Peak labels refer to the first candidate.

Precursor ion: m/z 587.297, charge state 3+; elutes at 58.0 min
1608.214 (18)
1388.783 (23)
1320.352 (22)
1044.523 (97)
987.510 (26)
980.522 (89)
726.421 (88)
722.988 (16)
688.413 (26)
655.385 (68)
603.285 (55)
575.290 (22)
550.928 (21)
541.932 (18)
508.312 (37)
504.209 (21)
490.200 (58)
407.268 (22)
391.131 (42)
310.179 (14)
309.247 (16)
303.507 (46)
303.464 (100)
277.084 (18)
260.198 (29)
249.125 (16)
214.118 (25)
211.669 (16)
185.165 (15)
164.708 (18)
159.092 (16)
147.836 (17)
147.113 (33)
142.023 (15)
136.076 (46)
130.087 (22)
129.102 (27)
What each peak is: 147.113 [y1 +K]; 260.198 [y2 +L]; 407.268 [y3 +F]; 508.312 [y4 +T]; 655.385 [y5 +F]; 726.421 [y6 +A]; 987.510 [y9 +GGM[+15.9949]]; 1044.523 [y10 +G]; 214.118 [b2 +VN]; 490.200 [b4 +EM[+15.9949]]; 603.285 [b5 +I]; 129.102 [y1-H2O]; 130.087 [y1-NH3]; 980.522 [y10-CH4SO]; 575.290 [a5]; 249.125 [int FT]; 391.131 [int NEM[+15.9949]]
Top hit: VNEM[+15.9949]IIGGGM[+15.9949]AFTFLK (firm)
Modifications: oxidation on M4 and oxidation on M10
Calculated monoisotopic mass: 1758.8685 Da
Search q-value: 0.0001
Precursor neutral mass: 1758.869 Da
Order not shown by the fragments: V1-N2, E3-M4, G8-M10

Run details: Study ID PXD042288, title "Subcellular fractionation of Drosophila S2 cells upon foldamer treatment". Species sampled: Drosophila melanogaster. Sample conditions: material: cultured cells; medium: Schneider's Drosophila medium; time: 48 h. Protein digestion was performed with trypsin. These are HCD spectra acquired on Q Exactive HF.